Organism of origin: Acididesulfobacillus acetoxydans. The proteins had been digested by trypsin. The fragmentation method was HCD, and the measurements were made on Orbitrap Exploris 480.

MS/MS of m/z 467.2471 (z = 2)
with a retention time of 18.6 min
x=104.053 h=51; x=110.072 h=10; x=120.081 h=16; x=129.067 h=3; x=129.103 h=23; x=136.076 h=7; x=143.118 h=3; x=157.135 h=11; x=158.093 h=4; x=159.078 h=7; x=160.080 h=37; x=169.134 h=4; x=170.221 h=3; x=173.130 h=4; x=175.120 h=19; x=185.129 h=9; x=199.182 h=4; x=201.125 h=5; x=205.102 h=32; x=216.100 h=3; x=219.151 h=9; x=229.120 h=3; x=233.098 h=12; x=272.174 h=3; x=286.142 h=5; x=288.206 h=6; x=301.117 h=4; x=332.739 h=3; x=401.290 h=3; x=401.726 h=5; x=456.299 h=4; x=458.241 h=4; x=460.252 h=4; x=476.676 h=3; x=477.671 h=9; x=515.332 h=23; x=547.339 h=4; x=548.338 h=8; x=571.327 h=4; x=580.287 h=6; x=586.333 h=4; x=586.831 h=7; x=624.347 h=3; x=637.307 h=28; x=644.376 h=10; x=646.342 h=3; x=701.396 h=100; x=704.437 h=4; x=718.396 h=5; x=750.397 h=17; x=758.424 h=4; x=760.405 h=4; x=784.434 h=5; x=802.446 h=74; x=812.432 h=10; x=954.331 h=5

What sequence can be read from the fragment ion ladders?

The precursor at m/z 467.2471 with charge 2+ has a neutral mass of 932.480 Da.

y fragments, read from the C-terminus, starting with one water and one proton (19.018):
y1 175.120: +156.102 = R
y2 288.206: +113.086 = L/I
y3 401.290: +113.084 = L/I
y4 515.332: +114.042 = N
y5 644.376: +129.044 = E
y6 701.396: +57.020 = G
y7 802.446: +101.050 = T
From the final y ion to the whole peptide (MH+): 131.04 = M

The matching peptide is MTGENLLR; 932.475 Da is its calculated mass. Caveat: nothing in these steps tells L from I.

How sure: firm, 99%
What each peak is: y1 175.120; y2 288.206; y3 401.290; y4 515.332; y5 644.376; y6 701.396; y7 802.446; y7²⁺ 401.726; b2 233.098; y1-NH3 158.093; y7-H2O 784.434; a2 205.102; p-H2O²⁺ 458.241; int TG 159.078; int GEN 301.117; immonium M 104.053